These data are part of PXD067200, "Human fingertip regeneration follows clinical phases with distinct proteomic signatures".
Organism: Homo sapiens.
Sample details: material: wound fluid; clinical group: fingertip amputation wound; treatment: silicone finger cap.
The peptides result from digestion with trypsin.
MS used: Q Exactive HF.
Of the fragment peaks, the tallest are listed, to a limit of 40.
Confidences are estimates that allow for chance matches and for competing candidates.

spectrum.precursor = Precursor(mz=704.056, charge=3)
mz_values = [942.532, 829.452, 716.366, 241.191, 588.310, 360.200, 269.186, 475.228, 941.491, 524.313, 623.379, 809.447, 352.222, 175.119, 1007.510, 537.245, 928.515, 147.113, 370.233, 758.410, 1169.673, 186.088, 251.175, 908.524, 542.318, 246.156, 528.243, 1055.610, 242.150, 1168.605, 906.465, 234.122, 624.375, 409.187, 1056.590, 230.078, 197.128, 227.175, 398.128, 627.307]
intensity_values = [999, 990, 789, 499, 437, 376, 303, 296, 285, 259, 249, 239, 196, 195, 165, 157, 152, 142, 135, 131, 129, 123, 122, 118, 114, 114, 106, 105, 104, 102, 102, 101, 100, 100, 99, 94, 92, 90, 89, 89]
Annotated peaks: y(1) (175.119), y(2) (246.156), y(3) (360.200), y(4) (475.228), y(5) (588.310), y(6) (716.366), y(7) (829.452), y(8) (942.532), y(9) (1055.610), y(10) (1169.673), b(2) (269.186), b(3) (370.233), b(5) (542.318), b(9) (941.491), b(11) (1168.605), b(2)-H2O (251.175), b(3)-H2O (352.222), b(5)-H2O (524.313), b(6)-H2O (623.379), a(2) (241.191), internal NA (186.088), internal IL (227.175), internal DN (230.078), internal LQ (242.150)
Possible sequences: {"(ac)-ILTATVDNANILLQIDNAR": "80%"}